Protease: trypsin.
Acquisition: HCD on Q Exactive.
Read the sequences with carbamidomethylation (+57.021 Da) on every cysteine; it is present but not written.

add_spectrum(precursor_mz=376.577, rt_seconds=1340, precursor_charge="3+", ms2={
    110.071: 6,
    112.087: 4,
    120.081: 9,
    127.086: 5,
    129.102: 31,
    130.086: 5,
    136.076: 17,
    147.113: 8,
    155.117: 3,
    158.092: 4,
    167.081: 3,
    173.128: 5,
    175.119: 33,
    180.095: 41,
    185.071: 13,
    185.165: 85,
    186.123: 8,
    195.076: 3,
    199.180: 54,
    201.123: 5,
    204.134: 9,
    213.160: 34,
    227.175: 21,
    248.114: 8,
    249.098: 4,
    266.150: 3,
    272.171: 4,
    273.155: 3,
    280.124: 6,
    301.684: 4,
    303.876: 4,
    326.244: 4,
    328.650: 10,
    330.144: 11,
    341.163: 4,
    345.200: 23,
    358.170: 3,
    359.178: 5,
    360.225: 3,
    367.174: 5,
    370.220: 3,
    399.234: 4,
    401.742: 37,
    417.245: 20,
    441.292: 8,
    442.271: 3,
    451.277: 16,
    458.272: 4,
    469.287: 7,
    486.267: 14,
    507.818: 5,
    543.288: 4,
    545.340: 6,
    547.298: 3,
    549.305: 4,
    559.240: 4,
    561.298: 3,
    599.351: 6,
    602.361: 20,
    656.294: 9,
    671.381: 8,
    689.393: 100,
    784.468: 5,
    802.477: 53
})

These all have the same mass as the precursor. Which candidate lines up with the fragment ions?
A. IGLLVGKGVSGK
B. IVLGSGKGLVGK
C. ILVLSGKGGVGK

C, i.e. ILVLSGKGGVGK.

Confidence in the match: 0.99
Annotation: 689.393 y8; 185.165 int LV-CO; 199.180 a2; 802.477 y9; 401.742 y9²⁺; 213.160 int LV; 129.102 y1-H2O; 345.200 y8²⁺; 227.175 b2; 417.245 y5; 602.361 y7; 451.277 y10²⁺; 204.134 y2; 671.381 y8-H2O; 147.113 y1; 186.123 y2-H2O; 545.340 y6; 130.086 y1-NH3; 507.818 y11²⁺; 173.128 int LS-CO; 784.468 y9-H2O; 201.123 int LS; 326.244 b3; 301.684 y7²⁺; 360.225 y4; 442.271 y10-H2O²⁺; 273.155 int SGK